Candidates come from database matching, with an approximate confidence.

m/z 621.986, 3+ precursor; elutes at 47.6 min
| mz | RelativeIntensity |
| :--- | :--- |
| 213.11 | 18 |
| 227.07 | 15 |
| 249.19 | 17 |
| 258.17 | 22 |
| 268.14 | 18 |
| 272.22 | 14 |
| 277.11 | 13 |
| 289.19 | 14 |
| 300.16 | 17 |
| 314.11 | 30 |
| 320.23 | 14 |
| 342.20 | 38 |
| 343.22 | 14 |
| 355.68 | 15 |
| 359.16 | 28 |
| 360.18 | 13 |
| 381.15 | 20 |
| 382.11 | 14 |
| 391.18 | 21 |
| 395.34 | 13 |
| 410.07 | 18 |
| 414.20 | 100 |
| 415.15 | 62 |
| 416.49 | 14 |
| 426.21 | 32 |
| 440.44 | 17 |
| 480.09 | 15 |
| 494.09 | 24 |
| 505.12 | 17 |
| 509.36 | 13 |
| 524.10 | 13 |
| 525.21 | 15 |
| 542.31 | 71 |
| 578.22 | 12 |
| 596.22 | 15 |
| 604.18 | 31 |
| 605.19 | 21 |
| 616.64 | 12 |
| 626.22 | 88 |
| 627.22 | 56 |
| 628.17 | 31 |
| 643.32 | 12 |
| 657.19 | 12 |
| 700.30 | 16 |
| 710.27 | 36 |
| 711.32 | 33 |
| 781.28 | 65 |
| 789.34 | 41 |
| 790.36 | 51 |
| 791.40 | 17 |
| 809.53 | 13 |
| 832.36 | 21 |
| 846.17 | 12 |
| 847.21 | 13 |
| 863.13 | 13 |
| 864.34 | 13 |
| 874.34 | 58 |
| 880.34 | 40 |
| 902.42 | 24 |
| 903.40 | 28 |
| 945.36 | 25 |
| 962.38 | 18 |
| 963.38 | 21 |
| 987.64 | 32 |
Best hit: SGLTPEDYVIYPDPAVK
Chance of being right: 0.99
Modifications: none
Chemical formula: C86H130N18O28
Calculated mass: 1862.9302 Da
From protein: Putative efflux system protein YvrP (yvrP, O35007)
Protein's organism: Bacillus subtilis
Observed mass: 1862.936 Da
Identified fragments:
y_4: 414.20
y_6: 626.22
y_7: 789.34
y_7²⁺: 395.34
y_8: 902.42
b_3: 258.17
b_4: 359.16
b_7: 700.30
b_9: 962.38
y_3-NH3: 300.16

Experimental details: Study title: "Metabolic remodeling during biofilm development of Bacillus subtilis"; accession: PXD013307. The sample material stems from Bacillus subtilis subsp. subtilis NCIB 3610 = ATCC 6051 = DSM 10. The sample: strain: NCIB 3610; material: pellicle biofilm cells; time: 32 h. enzyme=trypsin. Tandem mass spectra were obtained by HCD. Fragment masses are of low resolution, good to about 0.5 m/z.